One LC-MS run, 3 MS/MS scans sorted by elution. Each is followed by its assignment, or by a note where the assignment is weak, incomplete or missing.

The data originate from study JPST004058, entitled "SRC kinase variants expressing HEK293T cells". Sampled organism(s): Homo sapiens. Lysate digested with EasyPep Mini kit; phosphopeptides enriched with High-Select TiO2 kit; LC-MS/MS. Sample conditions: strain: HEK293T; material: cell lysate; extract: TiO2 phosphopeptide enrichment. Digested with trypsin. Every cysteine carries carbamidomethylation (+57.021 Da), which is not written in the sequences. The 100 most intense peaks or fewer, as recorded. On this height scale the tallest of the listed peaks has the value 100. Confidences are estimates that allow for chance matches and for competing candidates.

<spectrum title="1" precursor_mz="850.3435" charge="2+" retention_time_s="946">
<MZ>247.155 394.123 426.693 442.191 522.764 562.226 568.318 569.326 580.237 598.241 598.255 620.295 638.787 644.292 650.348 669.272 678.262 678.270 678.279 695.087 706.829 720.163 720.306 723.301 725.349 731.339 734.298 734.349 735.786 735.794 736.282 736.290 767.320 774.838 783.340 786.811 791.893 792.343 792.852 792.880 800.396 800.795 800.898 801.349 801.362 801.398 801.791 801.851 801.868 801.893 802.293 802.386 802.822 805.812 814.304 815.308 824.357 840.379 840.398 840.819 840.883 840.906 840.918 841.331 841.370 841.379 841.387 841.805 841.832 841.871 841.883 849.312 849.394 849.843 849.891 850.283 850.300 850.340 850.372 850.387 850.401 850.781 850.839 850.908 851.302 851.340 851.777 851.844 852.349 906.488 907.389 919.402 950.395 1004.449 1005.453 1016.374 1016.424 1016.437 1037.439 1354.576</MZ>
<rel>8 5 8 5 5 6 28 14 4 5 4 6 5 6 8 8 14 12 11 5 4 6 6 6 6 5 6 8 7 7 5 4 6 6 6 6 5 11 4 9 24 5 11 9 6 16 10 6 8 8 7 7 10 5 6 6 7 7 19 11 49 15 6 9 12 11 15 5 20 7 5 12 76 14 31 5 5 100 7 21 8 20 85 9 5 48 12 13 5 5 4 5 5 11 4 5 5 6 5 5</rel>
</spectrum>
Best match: TQDPSS[Phospho]PGTT[Phospho]PPQAR, probability 60% or TQDPS[Phospho]SPGTT[Phospho]PPQAR, probability 30% or TQDPSS[Phospho]PGT[Phospho]TPPQAR, probability 5%
Observed mass: 1698.672 Da
Annotated peaks under the best match:
| m/z | ion |
|---|---|
| 442.191 | b4 |
| 568.318 | y5 |
| 569.326 | y5 iso1 |
| 598.241 | b6-H3PO4 |
| 669.272 | y12-H2O²⁺ |
| 678.270 | y12²⁺ |
| 735.786 | y13²⁺ |
| 736.282 | y13²⁺ iso1 |
| 736.290 | y13²⁺ iso1 |
| 801.349 | precursor-H3PO4²⁺ |
| 841.832 | precursor-NH3²⁺ |
| 850.340 | precursor²⁺ |
| 907.389 | y8 |
| 1004.449 | y9 |
| 1005.453 | y9 iso1 |

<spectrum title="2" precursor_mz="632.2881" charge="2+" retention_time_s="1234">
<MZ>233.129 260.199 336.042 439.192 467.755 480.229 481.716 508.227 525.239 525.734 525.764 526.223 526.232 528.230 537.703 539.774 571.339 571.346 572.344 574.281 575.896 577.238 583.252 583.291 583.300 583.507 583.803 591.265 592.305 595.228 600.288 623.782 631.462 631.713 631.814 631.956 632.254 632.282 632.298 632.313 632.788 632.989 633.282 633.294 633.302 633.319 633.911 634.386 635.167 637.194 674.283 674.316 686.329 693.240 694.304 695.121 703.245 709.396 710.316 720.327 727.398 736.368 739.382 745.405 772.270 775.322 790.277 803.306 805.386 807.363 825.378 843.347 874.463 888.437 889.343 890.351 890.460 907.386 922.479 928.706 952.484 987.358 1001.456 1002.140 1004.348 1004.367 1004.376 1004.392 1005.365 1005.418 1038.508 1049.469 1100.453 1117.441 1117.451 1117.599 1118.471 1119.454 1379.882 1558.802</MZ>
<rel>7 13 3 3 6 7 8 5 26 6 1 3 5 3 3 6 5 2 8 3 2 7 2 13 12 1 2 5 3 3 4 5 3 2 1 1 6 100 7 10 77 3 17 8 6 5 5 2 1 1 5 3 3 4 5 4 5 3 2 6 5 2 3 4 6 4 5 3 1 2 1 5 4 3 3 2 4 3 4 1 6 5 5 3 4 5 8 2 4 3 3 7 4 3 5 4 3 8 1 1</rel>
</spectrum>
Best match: DVSHSS[Phospho]PVDLK, probability 90% or DVSHS[Phospho]SPVDLK, probability 10%
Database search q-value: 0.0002
Observed mass: 1262.562 Da
Order not shown by the fragments: D1-V2
Annotated peaks under the best match:
| m/z | ion |
|---|---|
| 260.199 | y2 |
| 439.192 | b4 |
| 481.716 | y8²⁺ |
| 525.239 | y9²⁺ |
| 526.223 | b5 |
| 571.346 | y5 |
| 583.300 | precursor-H3PO4²⁺ |
| 583.803 | precursor-H3PO4²⁺ iso1 |
| 623.782 | precursor-NH3²⁺ |
| 632.282 | precursor²⁺ |
| 632.788 | precursor²⁺ iso1 |
| 633.294 | precursor²⁺ iso2 |
| 720.327 | y6-H2O |
| 727.398 | y7-H3PO4 |
| 772.270 | b7-H2O |
| 790.277 | b7 |
| 807.363 | y7-H2O |
| 825.378 | y7 |
| 889.343 | b8 |
| 890.351 | b8 iso1 |
| 1004.376 | b9 |
| 1049.469 | y9 |
| 1117.451 | b10 |

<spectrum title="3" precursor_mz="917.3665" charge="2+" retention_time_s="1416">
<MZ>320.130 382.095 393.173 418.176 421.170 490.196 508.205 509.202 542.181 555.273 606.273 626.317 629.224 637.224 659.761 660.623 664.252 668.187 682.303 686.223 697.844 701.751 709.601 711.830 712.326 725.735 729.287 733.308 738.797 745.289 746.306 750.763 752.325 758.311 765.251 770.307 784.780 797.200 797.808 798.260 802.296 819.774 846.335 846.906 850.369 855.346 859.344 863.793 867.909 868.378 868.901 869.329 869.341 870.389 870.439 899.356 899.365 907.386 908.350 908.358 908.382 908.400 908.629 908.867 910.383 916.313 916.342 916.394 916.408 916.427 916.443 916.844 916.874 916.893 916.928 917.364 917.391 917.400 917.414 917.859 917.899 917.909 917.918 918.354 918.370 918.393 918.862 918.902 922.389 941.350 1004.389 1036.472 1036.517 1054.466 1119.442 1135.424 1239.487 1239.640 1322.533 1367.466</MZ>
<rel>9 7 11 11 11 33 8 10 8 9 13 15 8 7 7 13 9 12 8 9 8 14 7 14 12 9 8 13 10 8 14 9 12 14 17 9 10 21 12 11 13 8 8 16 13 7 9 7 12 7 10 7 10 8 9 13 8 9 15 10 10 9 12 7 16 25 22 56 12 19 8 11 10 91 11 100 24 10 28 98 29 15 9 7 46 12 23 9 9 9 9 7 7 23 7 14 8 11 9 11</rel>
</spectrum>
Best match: GFDTSSSSS[Phospho]NSAASSSFK, probability 45% or GFDTSSSSSNS[Phospho]AASSSFK, probability 30% or GFDTSSSS[Phospho]SNSAASSSFK, probability 15% or GFDTSSS[Phospho]SSNSAASSSFK, probability 10%
Observed mass: 1832.718 Da
Annotated peaks under the best match:
| m/z | ion |
|---|---|
| 320.130 | b3 |
| 421.170 | b4 |
| 490.196 | b5-H2O |
| 508.205 | b5 |
| 555.273 | y5 |
| 626.317 | y6 |
| 664.252 | b7-H2O |
| 868.378 | precursor-H3PO4²⁺ |
| 908.358 | precursor-H2O²⁺ |
| 917.364 | precursor²⁺ |
| 1054.466 | y11-H3PO4 |
| 1135.424 | y11-NH3 |
| 1239.487 | y12 |